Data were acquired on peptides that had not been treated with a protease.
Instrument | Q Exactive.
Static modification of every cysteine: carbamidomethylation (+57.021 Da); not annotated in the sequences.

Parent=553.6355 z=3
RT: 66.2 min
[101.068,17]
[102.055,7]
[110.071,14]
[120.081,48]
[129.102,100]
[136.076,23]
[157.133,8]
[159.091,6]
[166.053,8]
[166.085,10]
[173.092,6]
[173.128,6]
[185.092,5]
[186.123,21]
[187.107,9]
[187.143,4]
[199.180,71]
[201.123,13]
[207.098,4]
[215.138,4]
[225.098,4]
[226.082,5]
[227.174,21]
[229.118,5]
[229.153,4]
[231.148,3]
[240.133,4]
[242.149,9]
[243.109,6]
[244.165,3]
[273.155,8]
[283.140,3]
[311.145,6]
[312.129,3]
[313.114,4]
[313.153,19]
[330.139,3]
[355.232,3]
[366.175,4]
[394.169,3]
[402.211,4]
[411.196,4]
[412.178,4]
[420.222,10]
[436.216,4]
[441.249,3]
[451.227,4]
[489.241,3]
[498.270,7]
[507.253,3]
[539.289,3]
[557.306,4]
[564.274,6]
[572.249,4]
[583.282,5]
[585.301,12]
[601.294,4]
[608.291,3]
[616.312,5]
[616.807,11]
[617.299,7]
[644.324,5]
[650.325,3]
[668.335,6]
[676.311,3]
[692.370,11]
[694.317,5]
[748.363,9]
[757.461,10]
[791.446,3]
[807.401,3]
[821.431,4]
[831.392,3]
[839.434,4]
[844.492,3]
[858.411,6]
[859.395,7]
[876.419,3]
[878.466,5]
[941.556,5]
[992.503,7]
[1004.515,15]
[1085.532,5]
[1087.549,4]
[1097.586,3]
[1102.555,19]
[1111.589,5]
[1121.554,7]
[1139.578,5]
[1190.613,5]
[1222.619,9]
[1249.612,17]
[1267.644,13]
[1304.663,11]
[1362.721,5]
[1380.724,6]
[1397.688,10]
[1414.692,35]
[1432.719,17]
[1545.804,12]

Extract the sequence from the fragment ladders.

With a charge of 3+, the precursor at m/z 553.6355 amounts to 1657.885 Da as a neutral molecule.

y series, reading in from the C-terminus, initial value water plus a proton (19.018):
y1 166.085: +147.067 = F
y2 313.153: +147.068 = F
y3 441.249: +128.096 = K
y4 498.270: +57.021 = G
y5 585.301: +87.031 = S
y6 748.363: +163.062 = Y
y7 876.419: +128.056 = Q
y8 1004.515: +128.096 = K
y? 1190.613: +186.098 = a gap that fits W, or S + V (order open)
y? 1304.663: +114.050 = N
y? 1432.719: +128.056 = Q
y? 1545.804: +113.085 = L/I
From the last y ion to the whole peptide (MH+): 113.09 = L/I

Reading the b ions from the N-terminus, with a proton (1.007) as the start:
b2 227.174: +226.167 = maybe L/I + L/I
b3 355.232: +128.058 = Q

Together the steps give LLQN<186.098>KQYSGKFF, with each open stretch written as its mass. L stands for leucine or isoleucine, which have the same mass.

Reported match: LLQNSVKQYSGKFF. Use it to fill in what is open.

- SV: calculated 186.100, observed 186.098
Whole peptide: calculated 1657.883 Da, measured 1657.885.

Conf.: firm
Labelled peaks: Imm-F at 120.081, Imm-Y at 136.076, y1 at 166.085, a2 at 199.180, b2 at 227.174, int SGK at 273.155, int QNS-H2O at 312.129, y2 at 313.153, int QNS at 330.139, b3 at 355.232, y6-NH3 2+ at 366.175, int KQY at 420.222, int YSGK at 436.216, y3 at 441.249, y4 at 498.270, int KQYS at 507.253, y5 at 585.301, y11-NH3 2+ at 644.324, y6 at 748.363, y7-H2O at 858.411, y7-NH3 at 859.395, y7 at 876.419, y8 at 1004.515, y10 at 1190.613, y11 at 1304.663, y12-H2O at 1414.692, y12 at 1432.719, y13 at 1545.804